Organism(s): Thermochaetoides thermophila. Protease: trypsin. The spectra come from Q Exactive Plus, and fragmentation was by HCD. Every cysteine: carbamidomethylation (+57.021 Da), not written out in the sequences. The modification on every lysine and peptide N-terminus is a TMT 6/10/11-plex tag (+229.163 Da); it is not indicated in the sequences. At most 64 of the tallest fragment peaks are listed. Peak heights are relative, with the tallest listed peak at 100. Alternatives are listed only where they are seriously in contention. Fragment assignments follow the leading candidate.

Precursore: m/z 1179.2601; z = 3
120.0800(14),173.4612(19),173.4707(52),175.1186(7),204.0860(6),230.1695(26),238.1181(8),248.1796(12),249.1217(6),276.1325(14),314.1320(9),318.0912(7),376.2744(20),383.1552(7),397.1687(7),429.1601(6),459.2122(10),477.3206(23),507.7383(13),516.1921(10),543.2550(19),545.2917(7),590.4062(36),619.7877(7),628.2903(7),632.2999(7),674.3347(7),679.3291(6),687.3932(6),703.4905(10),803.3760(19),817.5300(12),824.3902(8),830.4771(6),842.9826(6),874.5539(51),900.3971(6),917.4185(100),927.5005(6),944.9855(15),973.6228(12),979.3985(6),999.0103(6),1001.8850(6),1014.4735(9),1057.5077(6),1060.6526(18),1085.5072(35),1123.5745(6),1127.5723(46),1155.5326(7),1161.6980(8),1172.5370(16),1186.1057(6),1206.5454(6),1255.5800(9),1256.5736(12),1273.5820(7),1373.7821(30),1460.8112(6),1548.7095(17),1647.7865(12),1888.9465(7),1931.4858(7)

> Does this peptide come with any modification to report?
No modification to report.

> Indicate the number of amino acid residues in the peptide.
A total of 28 residues.

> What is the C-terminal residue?
Lysine (K)

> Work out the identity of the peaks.
376.2744  y1+ +K
477.3206  y2+ +T
590.4062  y3+ +I
703.4905  y4+ +I
817.5300  y5+ +N
874.5539  y6+ +G
973.6228  y7+ +V
1060.6526  y8+ +S
1161.6980  y9+ +T
1373.7821  y11+ +PD
687.3932  y11++
1460.8112  y12+ +S
944.9855  y16++
545.2917  b2+ +WE
674.3347  b3+ +E
803.3760  b4+ +E
917.4185  b5+ +N
1014.4735  b6+ +P
1085.5072  b7+ +A
1172.5370  b8+ +S
1273.5820  b9+ +T
1548.7095  b11+ +FQ
1647.7865  b12+ +V
1123.5745  y19-NH3++
900.3971  b5-NH3+
1255.5800  b9-H2O+
1057.5077  a7+
249.1217  int(TF)
276.1325  int(FQ)
314.1320  int(PTD)
318.0912  int(DDS)
429.1601  int(PTDD)
516.1921  int(PTDDS)
632.2999  int(PASTFQ)
120.0800  immonium F
230.1695  whole tag
1256.5736  b9-H2O+ M+1

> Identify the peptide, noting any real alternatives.
WEEENPASTFQVPTDDSPDTSVGNIITK (confidence 0.90)

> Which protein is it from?
Mitochondrial exoribonuclease II-like protein (CTHT_0059740, G0SEU5, Chaetomium thermophilum), residues 137 to 164.